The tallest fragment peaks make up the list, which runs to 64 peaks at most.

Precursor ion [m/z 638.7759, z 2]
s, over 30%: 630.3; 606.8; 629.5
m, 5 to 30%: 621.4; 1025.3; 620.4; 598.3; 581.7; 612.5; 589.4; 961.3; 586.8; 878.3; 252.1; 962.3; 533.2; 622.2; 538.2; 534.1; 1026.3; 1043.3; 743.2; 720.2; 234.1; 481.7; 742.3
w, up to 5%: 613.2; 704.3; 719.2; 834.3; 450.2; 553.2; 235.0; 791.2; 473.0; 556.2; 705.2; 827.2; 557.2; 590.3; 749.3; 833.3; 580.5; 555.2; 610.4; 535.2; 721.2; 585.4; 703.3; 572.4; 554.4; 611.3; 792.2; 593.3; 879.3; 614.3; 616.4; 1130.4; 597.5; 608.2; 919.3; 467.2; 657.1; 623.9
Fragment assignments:
252.1	b2+
450.2	y4+
581.7	y10++
620.4	y6+
629.5	prec-H2O++
657.1	b5+
749.3	y7+
827.2	b7+
878.3	y8+
879.3	y8+ isotope
1025.3	y9+ or b9-H2O+
1043.3	b9+
1130.4	b10+
First choice: NHM(+15.99)EEGLSESK
Confidence: 0.99
Not ruled out: nothing close
Mods: oxidation on M3 | Formula: C50H81N15O22S | Calculated monoisotopic mass: 1275.5401 Da | Error: -2.3 ppm | Bond coverage: 8 of 10

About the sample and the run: Experimental condition: run type: standard; material: synthetic tryptic peptide pool. MS instrument: Orbitrap Fusion ETD | fragmentation: CID. Fragment m/z values are accurate only to about 0.5. The sample consists of synthetic peptides.